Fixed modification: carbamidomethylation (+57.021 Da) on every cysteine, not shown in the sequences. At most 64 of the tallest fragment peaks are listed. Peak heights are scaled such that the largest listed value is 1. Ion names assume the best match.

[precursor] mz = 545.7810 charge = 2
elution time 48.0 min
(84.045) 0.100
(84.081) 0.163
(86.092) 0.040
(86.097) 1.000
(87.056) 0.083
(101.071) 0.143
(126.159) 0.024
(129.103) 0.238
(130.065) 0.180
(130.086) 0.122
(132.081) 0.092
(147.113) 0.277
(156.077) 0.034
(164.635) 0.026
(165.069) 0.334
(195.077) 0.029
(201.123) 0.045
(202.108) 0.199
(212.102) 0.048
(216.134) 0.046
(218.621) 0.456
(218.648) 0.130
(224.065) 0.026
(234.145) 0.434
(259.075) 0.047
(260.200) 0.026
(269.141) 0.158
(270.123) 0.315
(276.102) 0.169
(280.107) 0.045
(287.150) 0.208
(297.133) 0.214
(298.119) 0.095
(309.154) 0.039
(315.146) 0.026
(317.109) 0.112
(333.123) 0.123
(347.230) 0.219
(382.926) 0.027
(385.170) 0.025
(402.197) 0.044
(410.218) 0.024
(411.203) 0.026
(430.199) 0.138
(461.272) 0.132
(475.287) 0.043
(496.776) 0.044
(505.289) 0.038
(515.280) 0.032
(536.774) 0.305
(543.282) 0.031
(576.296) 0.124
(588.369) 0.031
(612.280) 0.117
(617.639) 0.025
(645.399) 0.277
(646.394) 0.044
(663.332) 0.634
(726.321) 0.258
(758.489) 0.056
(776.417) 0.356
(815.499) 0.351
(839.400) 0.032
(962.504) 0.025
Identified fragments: 147.113 = y1 | 234.145 = y2 | 347.230 = y3 | 461.272 = y4 | 576.296 = y5 | 663.332 = y6 | 776.417 = y7 | 962.504 = y8 | 315.146 = b2 | 129.103 = y1-H2O | 130.086 = y1-NH3 | 216.134 = y2-H2O | 297.133 = b2-H2O | 298.119 = b2-NH3 | 410.218 = b3-H2O | 411.203 = b3-NH3 | 612.280 = b5-H2O | 726.321 = b6-H2O | 839.400 = b7-H2O | 101.071 = a1 | 287.150 = a2 | 536.774 = prec-H2O(2+) | 201.123 = internal-LS | 317.109 = internal-SDN | 84.045 = Imm-Q-NH3 | 84.081 = Imm-K-NH3 | 86.097 = Imm-L/I | 87.056 = Imm-N
Best match: QWLSDNISK
Probability: 99%
Theoretical neutral mass: 1089.5455 Da | Precursor mass error: +1.8 ppm | Share of listed intensity explained: 60% | Protein: Triosephosphate isomerase (Tpi, P29613) | Residues: 189-197 | Organism: Drosophila melanogaster | Neutral mass: 1089.547 Da
Probable co-eluting peptide: M[+15.9949]QGLGLQSLK (2+), giving 260.200 = y2 | 276.102 = b2 | 333.123 = b3 | 475.287 = y4 | 588.369 = y5 | 815.499 = y8

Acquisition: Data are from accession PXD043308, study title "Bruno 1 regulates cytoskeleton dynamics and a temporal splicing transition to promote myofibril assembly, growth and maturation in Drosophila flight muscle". The origin of the sample is Drosophila melanogaster. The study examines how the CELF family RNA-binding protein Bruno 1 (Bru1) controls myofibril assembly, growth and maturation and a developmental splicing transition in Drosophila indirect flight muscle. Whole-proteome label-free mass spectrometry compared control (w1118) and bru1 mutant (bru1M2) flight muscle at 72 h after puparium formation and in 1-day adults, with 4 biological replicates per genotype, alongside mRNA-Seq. Conditions of this sample: material: flight muscle. Proteolytic enzyme: trypsin. Precursors were fragmented using HCD; instrument: Q Exactive HF.